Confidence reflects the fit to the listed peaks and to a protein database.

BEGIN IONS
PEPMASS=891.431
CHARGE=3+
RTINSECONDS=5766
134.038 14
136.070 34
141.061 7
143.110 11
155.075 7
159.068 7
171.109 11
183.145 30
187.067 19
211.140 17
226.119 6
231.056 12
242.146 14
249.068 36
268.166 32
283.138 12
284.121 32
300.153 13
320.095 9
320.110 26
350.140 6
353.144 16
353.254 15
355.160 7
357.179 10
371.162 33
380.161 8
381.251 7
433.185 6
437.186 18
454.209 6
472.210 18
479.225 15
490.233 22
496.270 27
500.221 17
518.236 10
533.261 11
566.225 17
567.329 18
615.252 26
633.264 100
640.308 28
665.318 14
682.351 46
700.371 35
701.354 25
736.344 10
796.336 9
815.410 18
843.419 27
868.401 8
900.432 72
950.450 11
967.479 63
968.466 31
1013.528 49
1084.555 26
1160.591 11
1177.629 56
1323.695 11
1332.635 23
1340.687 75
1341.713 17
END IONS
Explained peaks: {"y2 +DD": 249.068, "y3 +A": 320.110, "y4 +L": 433.185, "y5-H2O": 472.210, "y7-H2O": 682.351, "b6-NH3": 479.225}
ID: VNGGPAGEGLDPLYPGESFDPLGLADD - uncertain
Precursor neutral mass: 2671.271 Da

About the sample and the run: The sample comes from Chlamydomonas reinhardtii. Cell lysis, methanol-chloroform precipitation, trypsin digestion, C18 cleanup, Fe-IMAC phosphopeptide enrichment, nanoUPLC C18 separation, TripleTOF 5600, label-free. The digestion used trypsin. The experiment used TripleTOF 5600 as its mass spectrometer.